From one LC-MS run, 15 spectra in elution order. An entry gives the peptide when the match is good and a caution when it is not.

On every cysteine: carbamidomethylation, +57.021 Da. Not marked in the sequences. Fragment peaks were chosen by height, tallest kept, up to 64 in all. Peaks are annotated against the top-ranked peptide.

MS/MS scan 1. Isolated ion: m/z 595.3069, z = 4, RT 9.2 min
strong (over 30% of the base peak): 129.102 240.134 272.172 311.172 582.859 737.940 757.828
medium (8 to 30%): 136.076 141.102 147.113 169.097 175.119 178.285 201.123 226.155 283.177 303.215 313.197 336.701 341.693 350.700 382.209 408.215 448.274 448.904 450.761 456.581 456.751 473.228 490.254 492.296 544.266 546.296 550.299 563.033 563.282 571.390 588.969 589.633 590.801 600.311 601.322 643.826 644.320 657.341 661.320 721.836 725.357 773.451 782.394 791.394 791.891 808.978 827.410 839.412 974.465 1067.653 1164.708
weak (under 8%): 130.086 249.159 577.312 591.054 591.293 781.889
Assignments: nothing assigned
Top hit: unidentified

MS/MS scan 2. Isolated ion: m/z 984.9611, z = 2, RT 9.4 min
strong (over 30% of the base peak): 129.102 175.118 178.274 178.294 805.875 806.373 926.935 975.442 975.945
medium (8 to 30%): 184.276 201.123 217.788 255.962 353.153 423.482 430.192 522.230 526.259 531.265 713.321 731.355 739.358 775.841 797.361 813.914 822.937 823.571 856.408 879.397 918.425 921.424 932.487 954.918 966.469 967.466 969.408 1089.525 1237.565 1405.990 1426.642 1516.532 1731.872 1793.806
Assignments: 975.945 p-NH3^2; 926.935 y(16)^2; 806.373 y(14)^2 isotope; 175.118 y(1); 975.442 p-H2O^2; 805.875 y(14)^2; 731.355 y(6); 1237.565 b(11); 879.397 b(8); 1089.525 y(9); 797.361 y(14)-NH3^2; 713.321 y(12)-NH3^2; 1793.806 b(16); 918.425 y(16)-NH3^2; 201.123 a(2); 522.230 int. PAHTD; 526.259 b(5)
Top hit: DLEPAHTDSRDQSFGHR via the M+1 peak (confidence 45%)

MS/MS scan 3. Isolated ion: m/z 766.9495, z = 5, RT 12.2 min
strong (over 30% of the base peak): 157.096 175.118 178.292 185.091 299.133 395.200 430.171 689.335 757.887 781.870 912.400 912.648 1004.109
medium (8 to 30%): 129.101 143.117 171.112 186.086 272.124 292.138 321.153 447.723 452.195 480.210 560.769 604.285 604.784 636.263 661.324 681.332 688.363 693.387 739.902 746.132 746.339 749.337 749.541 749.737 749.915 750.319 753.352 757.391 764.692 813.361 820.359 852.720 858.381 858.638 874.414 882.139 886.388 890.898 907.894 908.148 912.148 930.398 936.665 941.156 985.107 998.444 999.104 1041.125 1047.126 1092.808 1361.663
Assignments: 395.200 y(3); 175.118 y(1); 157.096 a(2); 689.335 y(12)^2; 185.091 b(2); 781.870 y(14)^2; 1004.109 y(27)^3; 749.337 y(34)^5; 852.720 y(22)^3; 604.784 y(10)^2 isotope; 604.285 y(10)^2; 447.723 y(7)^2; 560.769 y(9)^2; 749.541 y(34)^5 isotope; 749.737 y(34)^5 2nd isotope; 985.107 y(26)^3; 820.359 b(8); 874.414 y(16)^2; 292.138 int. GPH; 272.124 b(3)
Top hit: SPSEGPHQGPGQDHEREEQGQGQGLSPERVEDYGR via the M+1 peak (confidence 90%)
Calculated monoisotopic mass: 3828.7072 Da; Bond coverage: 14 of 34; Order taken from the database: E4-Q8, P10-D13, H14-Q19, G20-Q21, G22-Q23, G24-L25, P27-E28, R29-D32, Y33-G34

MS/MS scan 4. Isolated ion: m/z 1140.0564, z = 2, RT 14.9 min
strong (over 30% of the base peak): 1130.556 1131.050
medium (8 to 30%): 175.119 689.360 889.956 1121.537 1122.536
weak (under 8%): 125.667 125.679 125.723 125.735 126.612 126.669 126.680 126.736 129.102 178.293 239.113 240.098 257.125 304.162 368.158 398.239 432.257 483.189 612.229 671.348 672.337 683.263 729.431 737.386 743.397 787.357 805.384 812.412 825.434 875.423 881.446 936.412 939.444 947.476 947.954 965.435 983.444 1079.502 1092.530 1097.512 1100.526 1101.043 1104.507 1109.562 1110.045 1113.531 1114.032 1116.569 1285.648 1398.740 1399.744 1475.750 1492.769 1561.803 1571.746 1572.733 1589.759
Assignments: 1131.050 p-NH3^2; 1130.556 p-H2O^2; 889.956 y(15)^2; 689.360 y(5); 175.119 y(1); 1589.759 b(14); 432.257 y(3); 825.434 y(14)^2; 1572.733 b(14)-NH3; 672.337 y(5)-NH3; 1285.648 y(11)-NH3; 881.446 y(15)-NH3^2; 483.189 b(4)-NH3; 1571.746 b(14)-H2O; 368.158 b(3)-NH3; 875.423 y(7); 683.263 b(6)-NH3; 612.229 b(5)-NH3; 240.098 b(2)-NH3; 947.476 y(16)^2; 671.348 y(5)-H2O; 304.162 y(2); 1561.803 y(13)-NH3; 239.113 b(2)-H2O; 1399.744 y(12)-NH3 isotope; 257.125 b(2); 1398.740 y(12)-NH3; 787.357 y(6)-NH3
Top hit: QQQDEAYLASLRADQEKER via the M+1 peak (confidence 99%)
Calculated monoisotopic mass: 2277.0986 Da; Bond coverage: 9 of 18; Order taken from the database: A6-R12, A13-D14, Q15-E16

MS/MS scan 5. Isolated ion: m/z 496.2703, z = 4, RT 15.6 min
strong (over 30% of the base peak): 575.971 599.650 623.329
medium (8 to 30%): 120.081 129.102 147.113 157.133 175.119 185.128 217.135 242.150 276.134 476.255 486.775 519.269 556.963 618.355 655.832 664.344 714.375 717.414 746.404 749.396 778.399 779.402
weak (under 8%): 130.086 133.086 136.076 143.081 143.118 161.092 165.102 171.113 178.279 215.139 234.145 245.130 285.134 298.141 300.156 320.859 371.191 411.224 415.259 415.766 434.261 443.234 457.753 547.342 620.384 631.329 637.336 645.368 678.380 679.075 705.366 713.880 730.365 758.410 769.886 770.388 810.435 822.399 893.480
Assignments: 599.650 y(15)^3; 623.329 y(16)^3; 575.971 y(14)^3; 157.133 a(2); 185.128 b(2); 664.344 y(10)^2; 655.832 y(10)-NH3^2; 120.081 imm. F; 476.255 y(11)^3; 556.963 y(13)^3; 175.119 y(1); 778.399 y(12)^2; 276.134 int. FQ; 519.269 y(12)^3; 714.375 y(11)^2 isotope; 242.150 int. AGL; 143.118 int. GL-CO; 443.234 y(10)^3; 143.081 int. AA; 713.880 y(11)^2; 770.388 y(12)-NH3^2 isotope; 371.191 int. AGLE; 769.886 y(12)-NH3^2; 705.366 y(11)-NH3^2; 171.113 int. GL; 457.753 y(7)^2; 300.156 int. GLE
Top hit: LAAGLEVPCRPPNRFQR via the M+1 peak (confidence 99%)
Calculated monoisotopic mass: 1980.0476 Da; Bond coverage: 9 of 16; Order taken from the database: P8-R10, P11-Q16

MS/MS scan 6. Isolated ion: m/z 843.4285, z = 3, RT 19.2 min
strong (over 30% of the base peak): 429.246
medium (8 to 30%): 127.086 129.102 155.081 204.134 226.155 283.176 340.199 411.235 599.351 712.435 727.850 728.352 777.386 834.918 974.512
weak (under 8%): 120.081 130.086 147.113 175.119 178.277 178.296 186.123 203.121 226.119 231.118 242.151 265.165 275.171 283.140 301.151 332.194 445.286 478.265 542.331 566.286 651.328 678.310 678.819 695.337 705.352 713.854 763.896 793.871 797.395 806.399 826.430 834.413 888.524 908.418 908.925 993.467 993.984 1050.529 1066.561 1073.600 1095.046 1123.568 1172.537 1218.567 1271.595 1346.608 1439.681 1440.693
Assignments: 129.102 y(1)-H2O; 127.086 a(2); 155.081 b(2); 728.352 y(14)^2; 204.134 y(2); 147.113 y(1); 332.194 y(3); 120.081 imm. F; 130.086 y(1)-NH3; 186.123 y(2)-H2O
Top hit: GPPGPPGKDGLPGHPGQRGETGFQGK via the M+3 peak (confidence 60%)

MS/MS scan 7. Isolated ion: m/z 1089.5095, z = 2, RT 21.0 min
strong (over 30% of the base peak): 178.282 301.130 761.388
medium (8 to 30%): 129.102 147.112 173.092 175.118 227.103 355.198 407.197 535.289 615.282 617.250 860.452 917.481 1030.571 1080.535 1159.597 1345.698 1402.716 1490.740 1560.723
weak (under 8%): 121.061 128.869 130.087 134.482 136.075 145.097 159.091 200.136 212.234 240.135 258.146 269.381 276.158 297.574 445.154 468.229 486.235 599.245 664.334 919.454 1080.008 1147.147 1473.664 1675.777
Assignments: 761.388 y(6); 129.102 y(1)-H2O; 917.481 y(8); 535.289 y(4); 355.198 int. PEK; 1030.571 y(9); 615.282 int. PEKME; 1402.716 y(12); 227.103 int. PE; 407.197 y(3); 617.250 b(6); 173.092 b(2); 1345.698 y(11); 1159.597 y(10); 860.452 y(7); 147.112 y(1); 664.334 y(5); 445.154 int. VDDD; 1080.008 p-H2O^2; 276.158 y(2); 486.235 int. GWEL; 1675.777 y(15); 159.091 imm. W; 258.146 y(2)-H2O; 145.097 a(2); 130.087 y(1)-NH3
Top hit: ATVDDDASGWELGVPEKMEK via the M+1 peak (confidence 99%)
Calculated monoisotopic mass: 2175.9994 Da; Bond coverage: 15 of 19; Order taken from the database: A1-T2, V3-D5, A7-S8

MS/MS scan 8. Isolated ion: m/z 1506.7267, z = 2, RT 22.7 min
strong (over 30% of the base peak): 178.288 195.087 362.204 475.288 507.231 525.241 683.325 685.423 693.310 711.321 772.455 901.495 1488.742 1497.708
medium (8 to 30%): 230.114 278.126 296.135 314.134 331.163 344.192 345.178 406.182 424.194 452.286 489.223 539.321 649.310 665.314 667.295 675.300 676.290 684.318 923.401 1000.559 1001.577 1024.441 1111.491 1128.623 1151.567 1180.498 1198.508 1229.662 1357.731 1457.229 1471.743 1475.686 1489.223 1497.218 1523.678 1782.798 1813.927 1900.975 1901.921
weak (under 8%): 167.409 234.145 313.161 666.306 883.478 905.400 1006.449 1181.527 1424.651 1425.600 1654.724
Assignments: 711.321 b(6); 693.310 b(6)-H2O; 685.423 y(6); 772.455 y(7); 1497.708 p-NH3^2; 525.241 b(5); 901.495 y(8); 507.231 b(5)-H2O; 683.325 a(6); 195.087 b(2); 475.288 y(4); 362.204 y(3); 424.194 b(4); 1813.927 y(16); 1198.508 b(11); 923.401 b(8); 296.135 b(3); 1000.559 y(9); 1497.218 p-H2O^2; 1180.498 b(11)-H2O; 1229.662 y(11); 345.178 y(3)-NH3; 344.192 y(3)-H2O; 1523.678 b(14); 1111.491 b(10); 406.182 b(4)-H2O; 230.114 int. TQ; 1357.731 y(12); 1024.441 b(9); 539.321 int. PLLQS; 278.126 b(3)-H2O; 1900.975 y(17); 1128.623 y(10); 452.286 int. PLLQ; 1782.798 b(16); 1471.743 y(13)-NH3; 331.163 int. TQT; 314.134 int. PDT; 1006.449 b(18)^2; 905.400 b(8)-H2O; 234.145 y(2); 1654.724 b(15); 883.478 y(8)-H2O; 1424.651 b(26)-NH3^2
Top hit: GHTQTWPDTSSPEVMQTQVESPLLQSK via the M+1 peak (confidence 99%)
Calculated monoisotopic mass: 3010.4342 Da; Bond coverage: 20 of 26; Order taken from the database: G1-H2, P7-D8, P12-V14, P22-L23, S26-K27

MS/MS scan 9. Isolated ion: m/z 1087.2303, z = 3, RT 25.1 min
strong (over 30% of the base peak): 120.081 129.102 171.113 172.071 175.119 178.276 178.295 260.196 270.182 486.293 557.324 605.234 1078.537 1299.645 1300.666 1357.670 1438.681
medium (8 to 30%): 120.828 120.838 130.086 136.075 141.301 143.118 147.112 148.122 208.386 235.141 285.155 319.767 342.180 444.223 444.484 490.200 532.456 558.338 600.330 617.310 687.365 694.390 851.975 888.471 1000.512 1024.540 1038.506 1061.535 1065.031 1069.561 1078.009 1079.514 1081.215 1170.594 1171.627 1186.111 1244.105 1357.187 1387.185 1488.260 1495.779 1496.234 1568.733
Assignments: 486.293 y(4); 129.102 y(1)-H2O; 172.071 b(2); 1078.537 y(18)^2; 557.324 y(5); 260.196 y(2); 1299.645 y(11); 120.081 imm. F; 1170.594 y(10); 694.390 y(6); 285.155 b(3); 1069.561 y(18)-H2O^2; 888.471 b(9); 342.180 b(4); 130.086 y(1)-NH3; 147.112 y(1); 235.141 y(4)-NH3^2
Top hit: NGLGFGKVDITKETELQQEFDITHAPELK via the M+2 peak (confidence 90%)
Calculated monoisotopic mass: 3256.6616 Da; Bond coverage: 12 of 28; Order taken from the database: N1-G2, F5-D9, I10-T11, K12-Q18, F20-T23, P26-E27

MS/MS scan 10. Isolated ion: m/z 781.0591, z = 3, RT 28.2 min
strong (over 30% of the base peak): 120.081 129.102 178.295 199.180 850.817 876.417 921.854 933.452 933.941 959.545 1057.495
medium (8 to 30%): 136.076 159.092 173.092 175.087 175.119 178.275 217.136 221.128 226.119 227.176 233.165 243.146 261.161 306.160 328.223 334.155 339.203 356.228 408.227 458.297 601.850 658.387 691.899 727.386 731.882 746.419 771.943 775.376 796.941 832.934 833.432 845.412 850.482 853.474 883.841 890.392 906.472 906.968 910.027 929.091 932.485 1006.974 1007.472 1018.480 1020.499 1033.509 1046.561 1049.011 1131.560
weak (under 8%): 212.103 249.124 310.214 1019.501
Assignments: 876.417 y(14)^2; 199.180 a(2); 120.081 imm. F; 1057.495 y(17)^2; 227.176 b(2); 1007.472 y(16)^2 isotope; 175.119 y(1); 890.392 y(7); 1006.974 y(16)^2; 1131.560 y(9); 1018.480 y(8); 136.076 imm. Y; 328.223 b(3); 932.485 b(8)-H2O; 310.214 b(3)-H2O
Top hit: LLTFNPTYCVLKDLNDEER via the M+1 peak (confidence 90%)
Calculated monoisotopic mass: 2339.1467 Da; Bond coverage: 7 of 18; Order taken from the database: F4-N5, P6-V10, D13-E18

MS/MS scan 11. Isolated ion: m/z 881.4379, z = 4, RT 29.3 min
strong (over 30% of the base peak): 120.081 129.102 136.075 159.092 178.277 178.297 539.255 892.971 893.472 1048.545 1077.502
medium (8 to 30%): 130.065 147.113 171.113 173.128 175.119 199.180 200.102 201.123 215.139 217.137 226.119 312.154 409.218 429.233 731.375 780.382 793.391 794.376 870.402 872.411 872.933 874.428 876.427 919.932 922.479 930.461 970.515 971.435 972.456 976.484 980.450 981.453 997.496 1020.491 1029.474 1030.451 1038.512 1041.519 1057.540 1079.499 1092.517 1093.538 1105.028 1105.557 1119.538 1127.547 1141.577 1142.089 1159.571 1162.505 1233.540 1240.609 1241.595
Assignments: 1077.502 y(9); 159.092 imm. W; 893.472 b(15)^2 isotope; 136.075 imm. Y; 1048.545 b(18)^2; 120.081 imm. F; 892.971 b(15)^2; 539.255 y(9)^2; 129.102 y(1)-H2O; 794.376 y(7); 1142.089 b(19)^2 isotope; 1141.577 b(19)^2; 981.453 y(8) isotope; 980.450 y(8); 1038.512 b(26)^3; 147.113 y(1); 312.154 int. PVD; 199.180 a(2)
Top hit: LINEKSPYLLQHAYNPVDWYPWGQEAFDK via the M+1 peak (confidence 90%)
Calculated monoisotopic mass: 3520.7092 Da; Bond coverage: 8 of 28; Order taken from the database: L1-N15, P16-D18, G23-A26, F27-D28

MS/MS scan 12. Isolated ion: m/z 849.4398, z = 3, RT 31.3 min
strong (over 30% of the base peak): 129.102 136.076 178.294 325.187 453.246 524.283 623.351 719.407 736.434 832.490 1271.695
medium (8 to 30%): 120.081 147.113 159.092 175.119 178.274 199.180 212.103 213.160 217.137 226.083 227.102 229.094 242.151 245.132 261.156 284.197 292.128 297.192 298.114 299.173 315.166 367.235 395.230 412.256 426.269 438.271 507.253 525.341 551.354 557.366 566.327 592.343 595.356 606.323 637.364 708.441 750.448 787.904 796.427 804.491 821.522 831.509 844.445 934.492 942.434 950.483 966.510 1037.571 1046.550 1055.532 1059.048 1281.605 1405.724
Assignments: 120.081 imm. F; 787.904 y(13)^2; 844.445 y(14)^2; 966.510 b(17)^2; 261.156 b(2); 175.119 y(1)
Top hit: IFQNLDGALDEVVLKFEM[+15.9949]GHVR (confidence 30%) or NNSIWDELFFNKIQASLGGHVR via the M+1 peak (confidence 10%)
The fragments do not clearly separate these candidates.

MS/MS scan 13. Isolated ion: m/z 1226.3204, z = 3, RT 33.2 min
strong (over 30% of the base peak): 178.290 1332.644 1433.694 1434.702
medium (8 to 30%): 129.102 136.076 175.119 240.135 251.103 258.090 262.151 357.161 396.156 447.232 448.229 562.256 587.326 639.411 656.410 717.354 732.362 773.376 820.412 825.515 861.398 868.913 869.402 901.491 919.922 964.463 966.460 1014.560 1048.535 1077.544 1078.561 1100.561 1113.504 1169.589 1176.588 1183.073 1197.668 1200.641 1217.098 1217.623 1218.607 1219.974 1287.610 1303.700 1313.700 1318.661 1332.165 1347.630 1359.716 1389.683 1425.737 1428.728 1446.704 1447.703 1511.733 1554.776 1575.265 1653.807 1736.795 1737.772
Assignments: 136.076 imm. Y; 1303.700 y(23)^2; 1200.641 y(10); 587.326 y(5); 175.119 y(1); 773.376 y(7); 1014.560 y(9); 1287.610 b(11); 901.491 y(8); 1332.165 b(23)^2
Top hit: YVDISENHITDISPLN[+0.9840]SLTHLLWLKADGNQLR (confidence 60%) or YVDISENHITDISPLNSLTHLLWLKADGNQLR via the M+1 peak (confidence 15%) or YVDISEN[+0.9840]HITDISPLNSLTHLLWLKADGNQLR (confidence 5%)
A deamidated peptide is hard to tell from a heavier isotope of the unmodified one.

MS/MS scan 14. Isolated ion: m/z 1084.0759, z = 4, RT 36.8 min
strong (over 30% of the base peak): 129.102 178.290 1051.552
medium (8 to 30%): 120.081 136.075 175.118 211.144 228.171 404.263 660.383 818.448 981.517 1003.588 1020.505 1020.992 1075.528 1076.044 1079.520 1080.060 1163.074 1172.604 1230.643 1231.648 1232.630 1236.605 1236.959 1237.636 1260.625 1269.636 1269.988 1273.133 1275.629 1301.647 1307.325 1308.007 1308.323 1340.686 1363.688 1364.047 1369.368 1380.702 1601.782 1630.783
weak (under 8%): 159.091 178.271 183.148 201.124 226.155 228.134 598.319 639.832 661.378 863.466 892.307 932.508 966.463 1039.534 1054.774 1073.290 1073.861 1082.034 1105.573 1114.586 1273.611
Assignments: 660.383 y(5); 818.448 y(7); 228.171 b(2); 136.075 imm. Y; 120.081 imm. F; 1231.648 y(11) isotope; 1230.643 y(11); 211.144 b(2)-NH3; 1630.783 y(15); 175.118 y(1); 1079.520 y(19)^2
Top hit: VKSVLVDFLIGSGLKTMSIVSYNHLGNNDGQNLSAPLQFR via the M+1 peak (confidence 60%)

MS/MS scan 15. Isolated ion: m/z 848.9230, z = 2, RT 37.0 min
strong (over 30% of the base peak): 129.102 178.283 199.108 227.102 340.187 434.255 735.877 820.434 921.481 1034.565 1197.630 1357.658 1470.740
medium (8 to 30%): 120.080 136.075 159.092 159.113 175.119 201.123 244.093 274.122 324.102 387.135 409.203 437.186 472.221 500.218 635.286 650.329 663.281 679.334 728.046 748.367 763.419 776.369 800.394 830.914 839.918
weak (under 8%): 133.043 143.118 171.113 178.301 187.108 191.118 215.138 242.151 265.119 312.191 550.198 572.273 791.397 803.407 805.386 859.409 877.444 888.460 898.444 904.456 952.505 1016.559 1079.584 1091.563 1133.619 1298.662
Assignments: 921.481 y(8); 227.102 b(2); 1034.565 y(9); 1197.630 y(10); 820.434 y(7); 340.187 b(3); 1357.658 y(11); 735.877 y(12)^2; 434.255 y(3); 199.108 a(2); 1470.740 y(12); 500.218 b(4); 136.075 imm. Y; 175.119 y(1); 663.281 b(5); 650.329 y(5); 776.369 b(6); 679.334 y(11)^2; 437.186 int. LCY; 839.918 p-H2O^2; 472.221 a(4); 635.286 a(5); 274.122 int. LC; 324.102 int. CY; 748.367 a(6); 800.394 y(13)^2; 763.419 y(6); 215.138 int. LT; 803.407 y(7)-NH3; 133.043 imm. C(cam); 143.118 int. GL-CO; 1016.559 y(9)-H2O; 171.113 int. GL; 904.456 y(8)-NH3; 791.397 y(13)-H2O^2; 859.409 b(7)-H2O; 312.191 a(3)
Top hit: PELCYLTGLTDKMR (confidence 99%)
Calculated monoisotopic mass: 1695.8324 Da; Bond coverage: 11 of 13; Order taken from the database: T10-D11, K12-M13

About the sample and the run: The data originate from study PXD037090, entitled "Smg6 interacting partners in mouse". Species: Mus musculus. The study asks how the NMD endonuclease SMG6 acts in male germ cells and whether it links to the chromatoid body and the piRNA pathway. Testis lysates from adult mice were immunoprecipitated with anti-SMG6, anti-SMG7 or rabbit IgG control, and the bound proteins were identified by mass spectrometry. Protease for the digest: trypsin. Fragment spectra were generated by HCD and measured on LTQ Orbitrap Elite.